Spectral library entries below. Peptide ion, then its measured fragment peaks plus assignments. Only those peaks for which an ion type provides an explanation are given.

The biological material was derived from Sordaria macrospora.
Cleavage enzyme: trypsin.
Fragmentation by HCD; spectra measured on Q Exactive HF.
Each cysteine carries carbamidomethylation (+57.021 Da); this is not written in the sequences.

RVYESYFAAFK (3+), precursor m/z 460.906
1. 136.076:100 imm Y
2. 120.081:84 imm F
3. 294.182:29 y2
4. 147.113:26 y1
5. 548.284:26 b4
6. 635.316:25 b5
7. 436.256:25 y4
8. 129.103:25 y1-H2O
9. 583.328:24 y5
10. 419.240:19 b3
11. 617.302:18 b5-H2O
12. 219.114:18 internal FA
13. 130.087:17 y1-NH3
14. 183.113:16 y3^2
15. 365.219:15 y3
16. 770.386:15 a6
17. 290.150:13 internal FAA
18. 191.118:11 internal FA-CO
19. 607.322:10 a5
20. 798.381:9 b6
21. 102.056:9 imm E
22. 520.289:8 a4
23. 256.177:8 b2
24. 228.182:7 a2
25. 276.170:4 y2-H2O
26. 391.246:3 a3
27. 746.388:3 y6
Estimated confidence: high

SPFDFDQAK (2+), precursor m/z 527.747
1. 157.098:100 a2
2. 120.081:87 imm F
3. 723.331:51 y6
4. 185.092:48 b2
5. 870.404:46 y7
6. 217.134:36 internal PF-CO
7. 608.304:34 y5
8. 129.102:28 y1-H2O
9. 84.082:24 imm K-NH3
10. 329.184:24 y3-NH3
11. 263.103:19 internal FD
12. 461.236:16 y4
13. 346.208:15 y3
14. 147.113:15 y1
15. 218.151:13 y2
16. 235.110:13 internal FD-CO
17. 130.087:13 y1-NH3
18. 328.197:7 y3-H2O
19. 506.188:7 internal DFDQ
20. 101.072:7 imm Q
21. 360.157:7 internal PFD
22. 245.129:7 internal PF
23. 244.093:7 internal DQ
24. 447.190:5 b4
25. 391.163:5 internal FDQ
26. 84.045:5 imm Q-NH3
27. 332.161:4 b3
28. 200.140:4 y2-H2O
29. 314.149:4 b3-H2O
Estimated confidence: high

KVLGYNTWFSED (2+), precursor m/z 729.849
1. 217.082:100 internal SE
2. 159.092:81 imm W
3. 120.081:81 imm F
4. 245.078:77 y2-H2O
5. 189.087:62 internal SE-CO
6. 134.045:34 y1
7. 962.510:28 b8
8. 776.428:28 b7
9. 136.075:26 imm Y
10. 350.120:15 y3
11. 199.072:13 internal SE-H2O
12. 263.088:10 y2
13. 102.056:9 imm E
14. 207.114:8 internal FS-CO
15. 235.109:8 internal FS
16. 341.253:8 b3
17. 216.096:7 internal NT
Estimated confidence: high

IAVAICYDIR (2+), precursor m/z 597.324
1. 86.097:100 imm L/I
2. 288.204:75 y2
3. 185.129:68 b2
4. 910.443:58 y7
5. 726.328:46 y5
6. 157.134:45 a2
7. 839.413:38 y6
8. 136.076:28 imm Y
9. 175.119:27 y1
10. 284.198:26 b3
11. 1009.513:22 y8
12. 171.114:9 internal AV
13. 1080.551:8 y9
14. 143.119:8 internal AV-CO
15. 355.237:8 b4
16. 439.127:7 internal CYD
17. 566.297:6 y4
18. 242.151:6 internal AVA
Estimated confidence: high

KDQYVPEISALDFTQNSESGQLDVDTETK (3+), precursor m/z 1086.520
1. 634.320:100 b5
2. 593.277:51 y5
3. 1192.572:40 y11
4. 807.375:36 y7
5. 1105.543:31 y10
6. 692.346:28 y6
7. 920.452:27 y8
8. 478.251:26 y4
9. 248.161:25 y2
10. 1408.637:25 y13
11. 606.328:25 a5
12. 1522.686:24 y14
13. 973.500:22 b8
14. 617.294:19 b5-NH3
15. 860.417:19 b7
16. 340.187:18 internal PEI
17. 244.131:18 b2
18. 227.104:17 b2-NH3
19. 1321.597:16 y12
20. 1359.661:14 b12
21. 1131.554:14 b10
22. 1751.768:13 y16
23. 1303.598:12 y12-H2O
24. 611.342:12 internal PEISAL
25. 407.155:12 internal DQY
26. 244.093:12 internal DQ
27. 535.251:11 b4
28. 1244.648:11 b11
29. 616.311:10 b5-H2O
30. 498.256:10 internal PEISA
31. 1505.648:9 y14-NH3
32. 1048.503:6 y9
33. 1633.701:6 y15-NH3
34. 359.192:6 y3-H2O
35. 377.203:5 y3
36. 387.188:5 internal SALD
37. 506.226:5 internal DQYV
38. 372.186:5 b3
39. 2013.884:5 y18
40. 1650.743:5 y15
41. 292.129:4 internal QY
42. 427.217:4 internal PEIS
43. 1060.520:4 b9
44. 1031.498:4 y9-NH3
45. 1735.841:4 b15
46. 354.180:3 b3-H2O
47. 249.122:3 internal FT
48. 1042.521:3 b9-H2O
49. 956.470:3 b8-NH3
50. 731.363:3 b6
51. 230.150:3 y2-H2O
52. 346.127:3 internal DTE
53. 272.161:3 internal ISA
Estimated confidence: high